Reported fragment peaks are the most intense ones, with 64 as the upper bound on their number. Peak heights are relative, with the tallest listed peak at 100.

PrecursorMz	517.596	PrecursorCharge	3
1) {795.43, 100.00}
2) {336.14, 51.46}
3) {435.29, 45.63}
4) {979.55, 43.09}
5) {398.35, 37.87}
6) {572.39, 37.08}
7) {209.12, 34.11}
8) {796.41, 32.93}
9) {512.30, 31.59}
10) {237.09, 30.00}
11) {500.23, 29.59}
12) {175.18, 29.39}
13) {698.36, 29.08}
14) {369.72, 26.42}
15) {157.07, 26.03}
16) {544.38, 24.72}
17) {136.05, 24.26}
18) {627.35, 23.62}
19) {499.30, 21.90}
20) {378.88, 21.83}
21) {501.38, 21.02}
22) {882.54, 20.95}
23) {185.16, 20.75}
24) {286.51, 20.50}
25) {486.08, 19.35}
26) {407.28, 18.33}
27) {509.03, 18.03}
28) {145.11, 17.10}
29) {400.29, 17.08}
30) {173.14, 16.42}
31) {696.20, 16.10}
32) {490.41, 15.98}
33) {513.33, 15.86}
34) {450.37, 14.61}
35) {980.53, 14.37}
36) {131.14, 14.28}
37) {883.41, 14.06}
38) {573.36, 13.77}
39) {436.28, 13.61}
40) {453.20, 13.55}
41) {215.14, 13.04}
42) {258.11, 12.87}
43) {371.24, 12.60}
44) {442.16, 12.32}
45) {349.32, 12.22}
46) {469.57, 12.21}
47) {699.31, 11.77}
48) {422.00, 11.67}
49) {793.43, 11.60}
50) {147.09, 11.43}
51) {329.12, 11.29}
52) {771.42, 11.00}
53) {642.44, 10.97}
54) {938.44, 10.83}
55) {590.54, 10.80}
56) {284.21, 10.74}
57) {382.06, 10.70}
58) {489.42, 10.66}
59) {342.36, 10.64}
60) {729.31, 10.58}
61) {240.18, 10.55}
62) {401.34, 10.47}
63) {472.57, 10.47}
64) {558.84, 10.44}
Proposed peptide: HVVVHPSPADYSSR (confident, 99%)
Mods: none
Formula: C68H103N21O21
Share of listed intensity explained: 59%
Cleavages seen: 11 of 13
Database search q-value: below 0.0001
Protein: Ataxin-1 (Atxn1, P54254)
Position in protein: 336-349
Organism: Mus musculus
Observed mass: 1549.766 Da
Ion assignments:
- imm. Y, 136.05
- y1, 175.18
- a2, 209.12
- b2, 237.09
- b3, 336.14
- y3, 349.32
- b7-H2O++, 369.72
- b7++, 378.88
- y7++, 398.35
- a4, 407.28
- b4, 435.29
- b4 13C, 436.28
- y9++, 490.41
- y4, 512.30
- a5, 544.38
- y10++, 558.84
- b5, 572.39
- b5 13C, 573.36
- y5, 627.35
- y6, 698.36
- y6 13C, 699.31
- y7, 795.43
- y7 13C, 796.41
- y8, 882.54
- y8 13C, 883.41
- y9, 979.55
- y9 13C, 980.53

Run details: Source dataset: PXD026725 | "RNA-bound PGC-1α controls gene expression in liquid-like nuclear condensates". The sample under study is from Mus musculus. The study asks how the C-terminal domain of the transcriptional coactivator PGC-1α binds RNA and assembles protein complexes in muscle cells. Recombinant His-tagged PGC-1α CTD was used to pull down interacting proteins from C2C12 myotube nuclear extracts, with or without RNase treatment, against no-bait controls; TMT proteomics was also performed. Digestion protease: trypsin. Fragment m/z values are accurate only to about 0.5.